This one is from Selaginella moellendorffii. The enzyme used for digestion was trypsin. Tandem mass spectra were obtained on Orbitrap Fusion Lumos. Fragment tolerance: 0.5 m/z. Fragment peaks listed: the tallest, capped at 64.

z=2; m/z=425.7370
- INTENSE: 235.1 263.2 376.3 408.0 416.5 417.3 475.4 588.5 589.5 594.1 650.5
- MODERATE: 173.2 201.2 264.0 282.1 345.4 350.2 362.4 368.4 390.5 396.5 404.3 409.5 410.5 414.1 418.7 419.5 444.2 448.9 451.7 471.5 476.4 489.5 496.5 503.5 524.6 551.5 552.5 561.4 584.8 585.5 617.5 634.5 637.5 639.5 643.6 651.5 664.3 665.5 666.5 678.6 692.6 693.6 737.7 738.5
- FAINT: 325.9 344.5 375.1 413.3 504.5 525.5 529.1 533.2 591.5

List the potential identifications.
DFLIQSK
Estimated confidence: very high

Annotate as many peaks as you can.
362.4: y3
475.4: y4
588.5: y5
263.2: b2
376.3: b3
617.5: b5
235.1: a2
416.5: prec-H2O++
476.4: y4 iso1
589.5: y5 iso1